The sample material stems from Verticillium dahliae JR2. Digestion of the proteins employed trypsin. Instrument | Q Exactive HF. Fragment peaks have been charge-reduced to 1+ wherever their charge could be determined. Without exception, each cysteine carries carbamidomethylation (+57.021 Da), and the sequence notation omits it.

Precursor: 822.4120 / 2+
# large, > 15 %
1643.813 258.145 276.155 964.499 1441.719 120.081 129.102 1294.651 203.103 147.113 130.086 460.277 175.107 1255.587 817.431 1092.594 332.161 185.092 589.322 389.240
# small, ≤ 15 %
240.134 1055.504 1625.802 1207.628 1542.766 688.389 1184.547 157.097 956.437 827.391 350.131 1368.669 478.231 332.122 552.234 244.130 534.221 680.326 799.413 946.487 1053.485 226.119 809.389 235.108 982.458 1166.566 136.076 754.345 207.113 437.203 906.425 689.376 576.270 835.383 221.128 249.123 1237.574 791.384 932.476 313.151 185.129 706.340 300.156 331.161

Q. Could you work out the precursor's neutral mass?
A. The neutral mass is 1642.809 Da, from (m/z − 1.00728) × 2.

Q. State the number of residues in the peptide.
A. The peptide is 14 residues long.

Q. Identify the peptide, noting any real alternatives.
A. TTFSDKFEVEAIEK
Match confidence: 0.99
Could also be: nothing close

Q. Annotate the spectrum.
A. 120.081 is immonium F, 129.102 is y1-H2O, 130.086 is y1-NH3, 147.113 is y1, 175.107 is a2, 185.092 is b2-H2O, 185.129 is int. AI, 203.103 is b2, 207.113 is int. FS-CO, 221.128 is int. TF-CO, 235.108 is int. FS, 244.130 is int. DK, 249.123 is int. TF, 258.145 is y2-H2O, 276.155 is y2, 300.156 is int. VEA, 313.151 is int. SDK-H2O, 331.161 is int. SDK, 332.161 is b3-H2O, 389.240 is y3, 437.203 is b4, 460.277 is y4, 478.231 is int. FSDK, 534.221 is b5-H2O, 552.234 is b5, 589.322 is y5, 680.326 is b6, 688.389 is y6, 799.413 is y7-H2O, 809.389 is b7-H2O, 817.431 is y7, 827.391 is b7, 946.487 is y8-H2O, 956.437 is b8, 964.499 is y8, 1055.504 is b9, 1092.594 is y9, 1184.547 is b10, 1207.628 is y10, 1237.574 is b11-H2O, 1255.587 is b11, 1294.651 is y11, 1368.669 is b12, 1441.719 is y12, 1542.766 is y13, 1643.813 is prec

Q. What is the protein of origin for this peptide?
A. Protein disulfide-isomerase (VDGE_03047, A0A444RQ49), residues 267 to 280; it is shared, with other genes numbering 1.

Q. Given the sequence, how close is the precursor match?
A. Error +0.3 ppm vs. calculated m/z 822.4118.